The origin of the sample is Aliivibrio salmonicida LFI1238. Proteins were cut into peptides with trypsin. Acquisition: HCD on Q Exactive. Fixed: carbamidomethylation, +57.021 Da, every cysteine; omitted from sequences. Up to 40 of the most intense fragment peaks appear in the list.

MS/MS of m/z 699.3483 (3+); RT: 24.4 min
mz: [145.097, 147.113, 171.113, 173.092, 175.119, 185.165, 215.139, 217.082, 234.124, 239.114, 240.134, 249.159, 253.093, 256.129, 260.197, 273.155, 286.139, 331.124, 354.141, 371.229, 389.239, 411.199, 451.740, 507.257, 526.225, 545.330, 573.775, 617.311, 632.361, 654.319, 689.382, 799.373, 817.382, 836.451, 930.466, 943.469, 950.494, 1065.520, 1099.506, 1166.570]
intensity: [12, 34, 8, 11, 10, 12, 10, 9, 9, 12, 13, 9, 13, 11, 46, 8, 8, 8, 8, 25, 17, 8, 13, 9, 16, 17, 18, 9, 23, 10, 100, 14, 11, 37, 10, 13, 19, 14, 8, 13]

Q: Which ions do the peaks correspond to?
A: 147.113 y1; 260.197 y2; 389.239 y3; 545.330 y5; 632.361 y6; 689.382 y7; 836.451 y8; 950.494 y9; 1065.520 y10; 1166.570 y11; 173.092 b2; 411.199 b4; 526.225 b5; 654.319 b6; 817.382 b7; 930.466 b8; 573.775 b10^2; 371.229 y3-18; 256.129 b3-18; 799.373 b7-18; 507.257 b9-18^2; 145.097 a2; 215.139 internal-LT; 217.082 internal-TD; 239.114 internal-TH; 253.093 internal-HD; 286.139 internal-GVE; 331.124 internal-TDN; 354.141 internal-THD

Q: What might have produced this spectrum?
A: ATTHDKYLTDNFGSGVELK
ID confidence: high, 99%

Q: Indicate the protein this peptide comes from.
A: Arginine/ornithine periplasmic binding protein-dependent transporter (aotJ, B6EH61), residues 140 to 158.

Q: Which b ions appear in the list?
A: b2, b4, b5, b6, b7, b8 and b10.

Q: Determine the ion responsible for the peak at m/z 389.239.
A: The peak at m/z 389.239 is the ion y3, which here means the last 3 residues (ELK), charge 1+.